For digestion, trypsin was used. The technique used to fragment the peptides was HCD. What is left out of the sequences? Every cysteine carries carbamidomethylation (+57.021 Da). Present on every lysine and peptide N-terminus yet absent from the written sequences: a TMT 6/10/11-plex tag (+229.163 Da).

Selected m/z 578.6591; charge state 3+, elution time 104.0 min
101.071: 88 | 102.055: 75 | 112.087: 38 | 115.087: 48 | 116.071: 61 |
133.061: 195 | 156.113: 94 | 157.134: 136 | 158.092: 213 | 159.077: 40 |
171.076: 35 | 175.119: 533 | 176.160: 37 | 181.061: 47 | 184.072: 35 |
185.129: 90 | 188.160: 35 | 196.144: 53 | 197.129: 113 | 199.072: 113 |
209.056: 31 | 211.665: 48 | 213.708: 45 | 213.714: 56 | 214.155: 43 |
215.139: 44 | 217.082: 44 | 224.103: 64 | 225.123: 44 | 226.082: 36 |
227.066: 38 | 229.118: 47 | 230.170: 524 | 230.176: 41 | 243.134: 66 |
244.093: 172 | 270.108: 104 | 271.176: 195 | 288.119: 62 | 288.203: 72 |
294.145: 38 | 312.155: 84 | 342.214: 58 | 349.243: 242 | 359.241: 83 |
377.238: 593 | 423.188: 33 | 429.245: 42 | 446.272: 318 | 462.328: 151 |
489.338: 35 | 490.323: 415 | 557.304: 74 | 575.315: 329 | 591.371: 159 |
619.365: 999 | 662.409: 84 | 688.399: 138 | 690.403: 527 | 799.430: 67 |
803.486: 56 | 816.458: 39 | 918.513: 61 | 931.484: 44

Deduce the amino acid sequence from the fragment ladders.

For the precursor at m/z 578.6591 in charge state 3+, the neutral mass is 1732.955 Da.

y ions: C-terminus first, starting mass water plus a proton (19.018):
y1 175.119: +156.101 = R
y2 288.203: +113.084 = L/I
y3 359.241: +71.038 = A
y4 446.272: +87.031 = S
y5 575.315: +129.043 = E
y6 688.399: +113.084 = L/I
y7 816.458: +128.059 = Q
y8 931.484: +115.026 = D
From the last y ion up to MH+: 802.48 = a stretch of undetermined residues

b-ion ladder, read starting at the N-terminus, from a single proton (1.007):
b1 377.238: +376.231 = F with the terminal +229.16
b2 490.323: +113.085 = L/I
b3 619.365: +129.042 = E
b4 690.403: +71.038 = A
b5 803.486: +113.083 = L/I
b6 918.513: +115.027 = D

It matches FIEAIDQIESALR, which is 1732.956 Da by calculation. The steps do not tell L from I, so the letters chosen there are not shown by the ladders.

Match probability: 99%
Interpreted peaks:
101.071,Q immonium
102.055,E immonium
112.087,R-NH3 immonium
157.134,internal AI-CO
158.092,y1-NH3
159.077,internal SA
175.119,y1
185.129,internal AI
199.072,internal ES-H2O
215.139,internal IE-CO
217.082,internal ES
225.123,internal IE-H2O
229.118,internal ID
230.170,tag ion
243.134,internal IE
244.093,internal DQ
270.108,internal ESA-H2O
271.176,y2-NH3
288.119,internal ESA
288.203,y2
342.214,y3-NH3
349.243,a1
359.241,y3
377.238,b1
429.245,y4-NH3
446.272,y4
462.328,a2
490.323,b2
557.304,y5-H2O
575.315,y5
591.371,a3
619.365,b3
662.409,a4
688.399,y6
690.403,b4
799.430,y7-NH3
803.486,b5
816.458,y7
918.513,b6
931.484,y8